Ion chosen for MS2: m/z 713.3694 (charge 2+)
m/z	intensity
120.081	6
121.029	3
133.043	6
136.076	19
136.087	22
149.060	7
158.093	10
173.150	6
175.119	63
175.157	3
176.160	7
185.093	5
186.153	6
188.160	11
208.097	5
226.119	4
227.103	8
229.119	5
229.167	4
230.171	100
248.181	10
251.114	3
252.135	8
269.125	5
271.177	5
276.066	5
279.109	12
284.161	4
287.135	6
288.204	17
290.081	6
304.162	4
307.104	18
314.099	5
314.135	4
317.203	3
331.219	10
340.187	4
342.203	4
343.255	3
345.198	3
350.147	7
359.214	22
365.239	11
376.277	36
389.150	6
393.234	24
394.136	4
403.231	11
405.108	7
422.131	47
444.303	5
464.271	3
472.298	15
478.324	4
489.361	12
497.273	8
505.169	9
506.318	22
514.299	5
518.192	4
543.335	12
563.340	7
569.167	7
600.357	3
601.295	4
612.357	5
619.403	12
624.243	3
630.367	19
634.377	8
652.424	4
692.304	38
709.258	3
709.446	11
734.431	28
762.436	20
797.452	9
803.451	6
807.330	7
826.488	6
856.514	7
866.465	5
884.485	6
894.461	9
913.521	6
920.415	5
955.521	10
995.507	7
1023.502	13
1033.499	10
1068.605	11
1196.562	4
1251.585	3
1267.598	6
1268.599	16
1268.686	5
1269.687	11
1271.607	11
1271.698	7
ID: (tmt)-YLIDC(cam)EVER
Probability correct: 99%
Could also be: -
Elemental formula: C59[13C]4H101N14[15N]O20S; Calculated monoisotopic mass: 1424.7173 Da; Mass error: +4.9 ppm; Explained intensity: 41%; Backbone bonds with an ion: 8 of 8; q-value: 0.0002; Species: Mus musculus; Observed mass: 1424.724 Da; Order not shown by the fragments: none
Marked peaks:
mz,ion
133.04,imm C(cam)
136.08,imm Y
158.09,y(1)-NH3
175.12,y(1)
230.17,tag ion
287.14,y(2)-NH3
304.16,y(2)
342.20,LID internal
365.24,a(1)
389.15,IDC(cam) internal
393.23,b(1)
403.23,y(3)
405.11,DC(cam)E internal
478.32,a(2)
506.32,b(2)
518.19,IDC(cam)E internal
619.40,b(3)
692.30,y(5)
734.43,b(4)
807.33,y(6)
866.47,a(5)
894.46,b(5)
920.42,y(7)
995.51,a(6)
1023.50,b(6)
1033.50,y(8)
Looks chimeric with: (tmt)-ELASPVSPELR (2+, m/z 713.91): y(2) 288.20, b(2) 472.30, y(4) 514.30, b(3) 543.34, b(4) 630.37, y(7) 797.45, b(6) 826.49, y(8) 884.49, b(7) 913.52, y(9) 955.52, y(10) 1068.61

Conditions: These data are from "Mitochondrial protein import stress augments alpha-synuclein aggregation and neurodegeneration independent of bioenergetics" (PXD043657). The sample was sourced from Mus musculus. The sample: material: spinal cord, Triton X-100 insoluble fraction; extract: 0.5% Triton X-100 insoluble fraction. Digestion was done with trypsin. The instrument used was Orbitrap Fusion Lumos.